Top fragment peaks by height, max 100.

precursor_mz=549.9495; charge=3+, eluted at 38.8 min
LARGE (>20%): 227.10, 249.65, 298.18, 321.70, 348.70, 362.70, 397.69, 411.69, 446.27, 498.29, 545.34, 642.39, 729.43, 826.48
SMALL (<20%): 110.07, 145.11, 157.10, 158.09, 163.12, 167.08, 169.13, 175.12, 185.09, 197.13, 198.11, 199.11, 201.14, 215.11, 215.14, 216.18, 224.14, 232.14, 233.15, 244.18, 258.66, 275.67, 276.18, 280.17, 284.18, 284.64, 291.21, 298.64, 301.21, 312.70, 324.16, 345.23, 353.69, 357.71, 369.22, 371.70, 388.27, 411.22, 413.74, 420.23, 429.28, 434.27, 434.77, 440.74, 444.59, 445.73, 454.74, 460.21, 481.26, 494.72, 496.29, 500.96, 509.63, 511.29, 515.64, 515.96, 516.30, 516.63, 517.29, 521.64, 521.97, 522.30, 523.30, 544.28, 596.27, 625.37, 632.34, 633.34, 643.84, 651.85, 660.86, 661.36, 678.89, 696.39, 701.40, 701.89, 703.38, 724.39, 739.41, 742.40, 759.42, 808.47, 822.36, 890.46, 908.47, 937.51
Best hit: (itraq4)-RQS(ph)PEPSPVTLGR
Conf.: confident, 99%
Other candidates: nothing close
Mods: an iTRAQ 4-plex tag on the N-terminus and phosphorylation on S3
Formula: C64[13C]3H115N21[15N]O24P
Theoretical neutral mass: 1646.8263 Da
Precursor error: +0.2 ppm
Intensity explained: 69%
Bonds covered: 11 of 12
From protein: Bromodomain adjacent to zinc finger domain protein 1A (BAZ1A, Q9NRL2)
Position in protein: 1411-1423
Species: Homo sapiens
Interpreted peaks: 175.12 (y1) | 232.14 (y2) | 345.23 (y3) | 446.27 (y4) | 545.34 (y5) | 642.39 (y6) | 321.70 (y6++) | 729.43 (y7) | 826.48 (y8) | 413.74 (y8++) | 301.21 (b1) | 215.14 (b2++) | 596.27 (b3) | 298.64 (b3++) | 822.36 (b5) | 411.69 (b5++) | 460.21 (b6++) | 158.09 (y1-NH3) | 215.11 (y2-NH3) | 625.37 (y6-NH3) | 312.70 (y6-H2O++) | 808.47 (y8-H2O) | 937.51 (y9-H2O) | 498.29 (b3-H3PO4) | 249.65 (b3-H3PO4++) | 298.18 (b4-H3PO4++) | 724.39 (b5-H3PO4) | 362.70 (b5-H3PO4++) | 411.22 (b6-H3PO4++) | 908.47 (b7-H3PO4) | 454.74 (b7-H3PO4++) | 494.72 (b7-H2O++) | 517.29 (precursor-H3PO4+++) | 157.10 (PS-CO internal) | 167.08 (PS-H2O internal) | 169.13 (PV-CO internal) | 185.09 (PS internal) | 197.13 (PV internal) | 199.11 (PE-CO internal) | 227.10 (PE internal) | 324.16 (PEP internal) | 145.11 (tag ion)

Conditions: The sample is from Homo sapiens. IMAC phosphopeptide enrichment, iTRAQ labelling (metastatic 116/117, parent 114/115), SCX fractionation, reversed-phase LC-MS/MS on LTQ Orbitrap Velos with HCD or CID fragmentation. Recorded for this sample: strain: HCT116; material: cells; extract: IMAC phosphopeptide enrichment; itraq mix: metastatic clone (116, 117) and non-metastatic parent clone (114, 115). Digestion was done with trypsin. Measurements were performed with LTQ Orbitrap Velos as the instrument.